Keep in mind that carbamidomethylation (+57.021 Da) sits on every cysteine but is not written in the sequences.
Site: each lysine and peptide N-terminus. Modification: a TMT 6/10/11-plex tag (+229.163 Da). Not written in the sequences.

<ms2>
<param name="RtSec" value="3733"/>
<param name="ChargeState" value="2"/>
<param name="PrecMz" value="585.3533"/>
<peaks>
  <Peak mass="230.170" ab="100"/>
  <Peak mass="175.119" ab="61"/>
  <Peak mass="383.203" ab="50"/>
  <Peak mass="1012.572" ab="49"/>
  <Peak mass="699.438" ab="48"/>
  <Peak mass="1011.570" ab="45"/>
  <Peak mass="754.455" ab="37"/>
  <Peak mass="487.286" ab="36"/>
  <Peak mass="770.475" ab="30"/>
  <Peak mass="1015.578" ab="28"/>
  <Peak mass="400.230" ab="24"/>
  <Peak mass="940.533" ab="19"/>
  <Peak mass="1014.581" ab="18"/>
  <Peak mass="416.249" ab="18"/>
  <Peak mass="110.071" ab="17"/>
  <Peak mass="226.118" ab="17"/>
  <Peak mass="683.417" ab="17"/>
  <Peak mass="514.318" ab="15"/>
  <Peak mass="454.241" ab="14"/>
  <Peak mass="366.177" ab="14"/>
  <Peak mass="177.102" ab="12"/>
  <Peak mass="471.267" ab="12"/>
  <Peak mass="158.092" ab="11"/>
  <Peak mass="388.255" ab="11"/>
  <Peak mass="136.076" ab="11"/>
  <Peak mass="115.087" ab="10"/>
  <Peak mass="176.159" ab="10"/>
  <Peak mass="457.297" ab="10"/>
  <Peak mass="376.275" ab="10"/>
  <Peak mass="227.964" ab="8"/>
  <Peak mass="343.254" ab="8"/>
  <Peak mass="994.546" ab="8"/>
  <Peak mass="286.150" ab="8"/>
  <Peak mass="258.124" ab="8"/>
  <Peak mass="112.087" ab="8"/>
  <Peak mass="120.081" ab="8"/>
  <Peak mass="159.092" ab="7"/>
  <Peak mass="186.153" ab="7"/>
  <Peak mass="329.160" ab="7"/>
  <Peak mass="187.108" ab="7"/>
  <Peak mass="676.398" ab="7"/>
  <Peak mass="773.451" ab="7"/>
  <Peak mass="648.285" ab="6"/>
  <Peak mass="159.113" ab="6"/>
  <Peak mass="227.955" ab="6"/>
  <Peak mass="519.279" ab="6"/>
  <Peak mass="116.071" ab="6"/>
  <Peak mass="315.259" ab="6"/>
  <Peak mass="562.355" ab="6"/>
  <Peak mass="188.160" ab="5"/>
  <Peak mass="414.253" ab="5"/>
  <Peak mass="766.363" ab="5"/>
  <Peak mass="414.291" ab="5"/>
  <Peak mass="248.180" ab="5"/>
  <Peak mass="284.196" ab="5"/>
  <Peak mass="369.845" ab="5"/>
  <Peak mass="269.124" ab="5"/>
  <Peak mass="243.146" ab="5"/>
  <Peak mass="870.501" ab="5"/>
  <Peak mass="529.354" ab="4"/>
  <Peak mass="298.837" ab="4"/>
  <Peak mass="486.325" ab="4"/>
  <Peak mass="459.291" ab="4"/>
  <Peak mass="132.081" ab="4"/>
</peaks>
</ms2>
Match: WAVIAPQR [99%]
PTMs: only the fixed ones | Molecular formula: C52[13C]4H89N14[15N]O12 | Mass error: +0.1 ppm | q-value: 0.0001 | Protein's organism: Drosophila melanogaster | Precursor neutral mass: 1168.692 Da
Fragment matches: 112.09 imm. R-NH3, 158.09 y1-NH3, 159.09 imm. W, 175.12 y1, 226.12 internal PQ, 230.17 tag ion, 284.20 internal AVI, 286.15 y2-NH3, 383.20 y3-NH3, 388.26 a1, 400.23 y3, 416.25 b1, 454.24 y4-NH3, 459.29 a2, 471.27 y4, 487.29 b2, 683.42 y6, 699.44 b4, 754.46 y7, 770.48 b5

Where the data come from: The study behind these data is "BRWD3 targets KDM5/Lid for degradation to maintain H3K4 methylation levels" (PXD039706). In terms of species, the sample is from Drosophila melanogaster. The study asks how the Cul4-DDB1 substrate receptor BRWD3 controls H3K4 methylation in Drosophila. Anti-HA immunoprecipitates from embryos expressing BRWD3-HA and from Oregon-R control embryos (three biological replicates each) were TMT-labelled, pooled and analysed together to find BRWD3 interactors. Recorded for this sample: material: embryos; time: 18-24 h after egg laying; extract: anti-HA immunoprecipitation; mixed conditions: BRWD3-HA IP and Oregon-R control IP, 3 replicates each. The protease used was trypsin. The fragmentation method was HCD, and the measurements were made on Orbitrap Fusion.